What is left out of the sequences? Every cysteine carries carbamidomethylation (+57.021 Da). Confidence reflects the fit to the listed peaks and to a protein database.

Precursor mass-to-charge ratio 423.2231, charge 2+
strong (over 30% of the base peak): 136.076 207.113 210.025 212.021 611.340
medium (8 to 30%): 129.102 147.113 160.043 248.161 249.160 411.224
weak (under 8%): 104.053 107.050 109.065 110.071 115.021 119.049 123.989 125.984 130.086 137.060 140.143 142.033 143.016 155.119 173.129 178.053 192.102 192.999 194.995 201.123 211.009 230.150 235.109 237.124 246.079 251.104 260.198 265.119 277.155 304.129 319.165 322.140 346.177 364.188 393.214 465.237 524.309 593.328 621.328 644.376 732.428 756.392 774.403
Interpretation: AYSLYTK, probability 0.99
Modified residues: none
Elemental formula: C40H60N8O12
Error: -1.7 ppm
Backbone bonds with an ion: 6 of 6
Observed mass: 844.432 Da
Stretches of unproven order: none
Fragment annotation: [(136.076, "immonium Y"), (207.113, "a2"), (611.340, "y5"), (248.161, "y2"), (147.113, "y1"), (411.224, "y3"), (249.160, "int. LY-CO"), (129.102, "y1-H2O"), (130.086, "y1-NH3"), (201.123, "int. SL"), (774.403, "y6"), (364.188, "int. YSL"), (235.109, "b2"), (173.129, "int. SL-CO"), (524.309, "y4"), (230.150, "y2-H2O"), (265.119, "int. YT"), (346.177, "int. YSL-H2O"), (465.237, "int. SLYT"), (756.392, "y6-H2O"), (237.124, "int. YT-CO"), (593.328, "y5-H2O"), (393.214, "y3-H2O"), (277.155, "int. LY"), (304.129, "b3-H2O"), (322.140, "b3"), (251.104, "int. YS")]

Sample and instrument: Enzyme: trypsin. For these measurements the instrument was Q Exactive and fragmentation was done by HCD.